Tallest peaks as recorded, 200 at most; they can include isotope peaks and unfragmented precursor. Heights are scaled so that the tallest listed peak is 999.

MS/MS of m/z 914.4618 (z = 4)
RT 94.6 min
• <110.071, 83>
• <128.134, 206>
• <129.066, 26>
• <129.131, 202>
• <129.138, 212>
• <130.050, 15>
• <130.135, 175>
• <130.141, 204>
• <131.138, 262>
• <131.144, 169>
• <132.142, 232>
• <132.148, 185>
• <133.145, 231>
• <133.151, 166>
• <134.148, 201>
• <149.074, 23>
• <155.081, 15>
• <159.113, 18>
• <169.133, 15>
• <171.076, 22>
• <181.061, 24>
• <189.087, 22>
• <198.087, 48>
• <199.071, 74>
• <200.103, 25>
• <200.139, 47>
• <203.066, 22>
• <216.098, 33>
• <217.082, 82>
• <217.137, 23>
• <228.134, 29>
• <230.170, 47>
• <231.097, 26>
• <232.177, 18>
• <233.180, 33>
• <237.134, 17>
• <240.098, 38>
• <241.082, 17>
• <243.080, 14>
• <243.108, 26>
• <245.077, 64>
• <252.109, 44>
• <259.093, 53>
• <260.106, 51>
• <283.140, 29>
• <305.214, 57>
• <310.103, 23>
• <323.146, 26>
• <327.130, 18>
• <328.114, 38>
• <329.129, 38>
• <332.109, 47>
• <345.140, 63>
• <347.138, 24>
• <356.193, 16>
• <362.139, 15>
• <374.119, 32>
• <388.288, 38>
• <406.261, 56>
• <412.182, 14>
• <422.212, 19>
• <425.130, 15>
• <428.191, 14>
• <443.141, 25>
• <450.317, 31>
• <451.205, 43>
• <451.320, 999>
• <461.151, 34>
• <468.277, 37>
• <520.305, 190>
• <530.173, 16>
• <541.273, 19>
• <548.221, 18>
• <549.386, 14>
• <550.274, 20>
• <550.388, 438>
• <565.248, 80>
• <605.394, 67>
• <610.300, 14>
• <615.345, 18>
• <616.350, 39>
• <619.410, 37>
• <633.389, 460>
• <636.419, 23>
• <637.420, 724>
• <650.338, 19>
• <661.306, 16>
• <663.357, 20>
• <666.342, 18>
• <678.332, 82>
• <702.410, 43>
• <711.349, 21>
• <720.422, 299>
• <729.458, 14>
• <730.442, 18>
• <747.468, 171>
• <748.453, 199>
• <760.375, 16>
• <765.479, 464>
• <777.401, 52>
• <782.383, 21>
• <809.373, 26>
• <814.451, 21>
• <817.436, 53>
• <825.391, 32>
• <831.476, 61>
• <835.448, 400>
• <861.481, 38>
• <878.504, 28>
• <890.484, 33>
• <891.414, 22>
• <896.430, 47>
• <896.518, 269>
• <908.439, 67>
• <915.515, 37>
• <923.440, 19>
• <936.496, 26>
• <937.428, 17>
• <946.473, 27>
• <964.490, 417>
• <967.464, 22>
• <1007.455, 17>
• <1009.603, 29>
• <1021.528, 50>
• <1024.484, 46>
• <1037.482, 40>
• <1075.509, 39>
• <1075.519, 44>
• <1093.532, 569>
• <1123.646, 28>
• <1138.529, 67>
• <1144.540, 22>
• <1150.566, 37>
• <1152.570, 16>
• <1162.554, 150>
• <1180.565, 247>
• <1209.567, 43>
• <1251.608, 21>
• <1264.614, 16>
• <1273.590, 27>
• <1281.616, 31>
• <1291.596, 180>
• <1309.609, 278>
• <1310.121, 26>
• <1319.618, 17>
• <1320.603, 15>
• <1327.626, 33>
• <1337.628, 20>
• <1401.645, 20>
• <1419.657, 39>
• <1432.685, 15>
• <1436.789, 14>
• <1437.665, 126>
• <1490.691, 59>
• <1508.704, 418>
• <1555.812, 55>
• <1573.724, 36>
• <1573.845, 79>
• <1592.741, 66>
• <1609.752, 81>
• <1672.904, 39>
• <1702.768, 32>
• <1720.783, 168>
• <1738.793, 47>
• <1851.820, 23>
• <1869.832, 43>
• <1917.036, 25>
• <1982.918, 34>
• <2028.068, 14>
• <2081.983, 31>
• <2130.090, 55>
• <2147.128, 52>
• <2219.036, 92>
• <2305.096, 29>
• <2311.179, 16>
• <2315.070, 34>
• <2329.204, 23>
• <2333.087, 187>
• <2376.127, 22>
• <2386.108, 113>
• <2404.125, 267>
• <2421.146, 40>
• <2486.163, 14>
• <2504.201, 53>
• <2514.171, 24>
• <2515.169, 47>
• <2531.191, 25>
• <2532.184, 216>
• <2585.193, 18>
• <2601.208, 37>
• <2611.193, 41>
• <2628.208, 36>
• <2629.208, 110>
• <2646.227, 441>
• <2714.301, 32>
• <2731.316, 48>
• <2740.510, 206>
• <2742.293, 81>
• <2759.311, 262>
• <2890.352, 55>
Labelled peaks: 451.320: y1 +K[TMTpro] | 550.388: y2 +V | 637.420: y3 +S | 765.479: y4 +Q | 896.518: y5 +M | 1009.603: y6 +L | 1123.646: y7 +N | 1436.789: y10 +NAQ | 1573.845: y11 +H | 1672.904: y12 +V | 1917.036: y14 +ML | 2147.128: y16 +TE | 406.261: b1 +[TMTpro]-T | 520.305: b2 +N | 633.389: b3 +I | 720.422: b4 +S | 835.448: b5 +D | 964.490: b6 +E | 1093.532: b7 +E | 1180.565: b8 +S | 1309.609: b9 +E | 1437.665: b10 +Q | 1508.704: b11 +A | 1609.752: b12 +T | 1738.793: b13 +E | 1869.832: b14 +M | 1982.918: b15 +L | 2081.983: b16 +V | 2219.036: b17 +H | 2333.087: b18 +N | 2404.125: b19 +A | 2532.184: b20 +Q | 2646.227: b21 +N | 2759.311: b22 +L | 2890.352: b23 +M | 619.410: y3-H2O | 747.468: y4-H2O | 748.453: y4-NH3 | 878.504: y5-H2O | 2028.068: y15-H2O | 2130.090: y16-NH3 | 2329.204: y18-NH3 | 702.410: b4-H2O | 817.436: b5-H2O | 946.473: b6-H2O | 1075.519: b7-H2O | 1162.554: b8-H2O | 1291.596: b9-H2O | 1419.657: b10-H2O | 1490.691: b11-H2O | 1720.783: b13-H2O | 1851.820: b14-H2O | 2315.070: b18-H2O | 2386.108: b19-H2O | 2514.171: b20-H2O | 2515.169: b20-NH3 | 2628.208: b21-H2O | 2629.208: b21-NH3 | 2742.293: b22-NH3 | 605.394: a3 | 936.496: a6 | 1152.570: a8 | 1281.616: a9 | 2305.096: a18 | 2376.127: a19 | 2504.201: a20 | 2731.316: a22 | 189.087: int ES-CO | 198.087: int QS-H2O | 199.071: int ES-H2O | 200.103: int QA | 200.139: int NI-CO | 203.066: int SD | 216.098: int QS | 217.082: int ES | 228.134: int NI | 231.097: int TE | 237.134: int VH | 241.082: int EE-H2O | 243.108: int QN | 245.077: int DE | 252.109: int HN | 259.093: int EE | 260.106: int MQ | 323.146: int HNA | 327.130: int SEQ-H2O | 329.129: int MQS-H2O | 332.109: int SDE | 345.140: int SEQ | 347.138: int MQS | 356.193: int QNL | 362.139: int TEM | 374.119: int DEE | 422.212: int VHNA | 428.191: int NAQN | 451.205: int HNAQ | 461.151: int SDEE | 110.071: immonium H | 305.214: tag ion | 128.134: reporter ion | 129.131: reporter ion | 129.138: reporter ion | 130.135: reporter ion | 130.141: reporter ion | 131.138: reporter ion | 131.144: reporter ion | 132.142: reporter ion | 132.148: reporter ion | 133.145: reporter ion | 133.151: reporter ion | 134.148: reporter ion
Peptide: [TMTpro]-TNISDEESEQATEMLVHNAQNLMQSVK[TMTpro]
Est. probability: 99%
Also possible: n/a
Elemental formula: C140[13C]14H254N38[15N]4O55S2 | Calculated monoisotopic mass: 3653.8162 Da | Precursor mass error: +0.5 ppm | Share of listed intensity explained: 84% | Bonds covered: 26 of 26 | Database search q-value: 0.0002 | Order not fixed by the main ion series: none

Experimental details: Sample species: Rattus norvegicus. Experimental condition: material: hippocampus; time: aged (70 weeks old at start); tmt mix: ethanol gavage and water gavage rats; fraction: 1. Protein digestion was performed with trypsin. MS/MS acquired on Q Exactive HF.